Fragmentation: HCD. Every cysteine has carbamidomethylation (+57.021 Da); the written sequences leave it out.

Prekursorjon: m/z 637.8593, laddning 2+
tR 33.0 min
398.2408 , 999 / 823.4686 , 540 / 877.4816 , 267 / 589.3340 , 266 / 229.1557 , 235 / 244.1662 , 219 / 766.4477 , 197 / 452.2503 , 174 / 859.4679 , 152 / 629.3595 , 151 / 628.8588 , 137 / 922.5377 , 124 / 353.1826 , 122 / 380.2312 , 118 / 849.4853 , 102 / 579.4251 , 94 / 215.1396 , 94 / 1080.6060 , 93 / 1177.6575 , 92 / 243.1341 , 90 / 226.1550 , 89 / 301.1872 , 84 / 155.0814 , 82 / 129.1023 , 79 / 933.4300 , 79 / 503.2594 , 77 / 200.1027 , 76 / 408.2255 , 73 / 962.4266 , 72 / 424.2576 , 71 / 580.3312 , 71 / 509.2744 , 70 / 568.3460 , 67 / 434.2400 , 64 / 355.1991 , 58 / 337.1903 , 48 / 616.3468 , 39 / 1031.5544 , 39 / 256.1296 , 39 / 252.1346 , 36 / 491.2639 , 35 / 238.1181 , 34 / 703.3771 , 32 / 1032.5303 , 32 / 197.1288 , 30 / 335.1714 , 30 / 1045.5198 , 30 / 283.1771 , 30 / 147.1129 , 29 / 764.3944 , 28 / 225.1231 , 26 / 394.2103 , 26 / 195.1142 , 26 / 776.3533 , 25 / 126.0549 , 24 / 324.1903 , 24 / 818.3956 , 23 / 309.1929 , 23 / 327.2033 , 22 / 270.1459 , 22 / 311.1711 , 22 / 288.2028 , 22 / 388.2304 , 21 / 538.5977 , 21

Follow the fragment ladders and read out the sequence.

The 2+ precursor at m/z 637.8593 corresponds to a neutral mass of 1273.704 Da.

Reading from the C-terminal end, the y series starts at water plus a proton (19.018):
y1 147.1129: +128.0951 = K
y2 244.1662: +97.0533 = P
y3 301.1872: +57.0210 = G
y4 398.2408: +97.0536 = P
y6 568.3460: +170.1052 = perhaps A + V, or G + L/I (order unknown)
y8 766.4477: +198.1017 = perhaps P + T (order unknown)
y9 823.4686: +57.0209 = G
y10 922.5377: +99.0691 = V
y12 1080.6060: +158.0683 = perhaps A + S, or G + T (order unknown)
y13 1177.6575: +97.0515 = P
From the final y ion to the full peptide (MH+): 97.05 = P

b ladder, starting at 1.007 for a proton, read from the N-terminus:
b2 195.1142: +194.1069 = a gap consistent with P + P
b3 252.1346: +57.0204 = G
b4 353.1826: +101.0480 = T
b5 452.2503: +99.0677 = V
b6 509.2744: +57.0241 = G
b 764.3944: +255.1200 = a stretch of undetermined residues
b 877.4816: +113.0872 = L/I
b 1031.5544: +154.0728 = perhaps G + P (order unknown)
From the final b ion to the full peptide (MH+, water subtracted): 225.15 = perhaps K + P (order unknown)

Given the precursor mass, the b ion at 764.3944 and the y ion at 568.3460 break bonds that are 57.02 apart: G

Partial sequence: PPGTVG[198.1017]GLPGPK. Read L as L or I.

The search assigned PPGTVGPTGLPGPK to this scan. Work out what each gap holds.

198.1017 = PT (calculated 198.100)
Whole peptide: calculated 1273.703 Da, measured 1273.704.

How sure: high
Explained peaks: 129.10 [y1-H2O], 147.11 [y1], 155.08 [int. PG], 195.11 [b2], 226.16 [y2-H2O], 238.12 [int. PGT-H2O], 244.17 [y2], 252.13 [b3], 256.13 [int. PGT], 283.18 [y3-H2O], 301.19 [y3], 335.17 [b4-H2O], 353.18 [b4], 355.20 [int. PGTV], 380.23 [y4-H2O], 398.24 [y4], 424.26 [a5], 434.24 [b5-H2O], 452.25 [b5], 491.26 [b6-H2O], 509.27 [b6], 568.35 [y6], 580.33 [y13-H2O²⁺], 589.33 [y13²⁺], 628.86 [prec-H2O²⁺], 629.36 [prec-H2O²⁺ M+1], 764.39 [b9], 766.45 [y8], 823.47 [y9], 849.49 [a10], 859.47 [b10-H2O], 877.48 [b10], 922.54 [y10], 1031.55 [b12], 1080.61 [y12], 1177.66 [y13]